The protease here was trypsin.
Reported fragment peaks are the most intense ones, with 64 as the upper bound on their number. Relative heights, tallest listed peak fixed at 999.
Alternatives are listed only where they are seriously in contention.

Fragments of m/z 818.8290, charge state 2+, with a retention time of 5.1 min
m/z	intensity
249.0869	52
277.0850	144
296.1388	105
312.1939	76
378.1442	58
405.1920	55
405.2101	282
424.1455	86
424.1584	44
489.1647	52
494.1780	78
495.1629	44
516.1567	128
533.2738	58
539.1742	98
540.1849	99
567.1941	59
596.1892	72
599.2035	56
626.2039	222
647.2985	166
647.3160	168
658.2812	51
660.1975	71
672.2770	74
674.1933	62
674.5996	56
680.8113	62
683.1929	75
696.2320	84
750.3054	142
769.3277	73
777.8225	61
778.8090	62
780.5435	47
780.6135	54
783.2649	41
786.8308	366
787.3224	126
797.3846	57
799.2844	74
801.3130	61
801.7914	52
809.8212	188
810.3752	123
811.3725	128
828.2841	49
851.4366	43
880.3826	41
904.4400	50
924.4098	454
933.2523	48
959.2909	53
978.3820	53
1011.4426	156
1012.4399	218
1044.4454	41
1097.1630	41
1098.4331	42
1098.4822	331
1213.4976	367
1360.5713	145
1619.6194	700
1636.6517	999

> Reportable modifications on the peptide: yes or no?
Yep: oxidation on M1.

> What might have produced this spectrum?
M(ox)EFDSSNYNQTER - 0.99

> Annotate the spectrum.
1636.65 [precursor] | 924.41 [y7] | 1213.50 [y10] | 786.83 [precursor-CH4SO²⁺] | 1098.48 [y9] | 405.21 [y3] | 626.20 [b5] | 809.82 [precursor-H2O²⁺] | 647.32 [y5] | 1011.44 [y8] | 1360.57 [y11] | 277.09 [b2] | 811.37 [y6 iso1] | 810.38 [y6] | 539.17 [b4] | 672.28 [y11-NH3²⁺] | 533.27 [y4] | 249.09 [a2] | 424.16 [b3]

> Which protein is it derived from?
AP2 domain transcription factor, putative (PBANKA_0909600, A0A509APM3), residues 426 to 438.

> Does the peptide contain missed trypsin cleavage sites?
No site was missed.

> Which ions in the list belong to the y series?
y3, y4, y5, y6, y7, y8, y9, y10 and y11.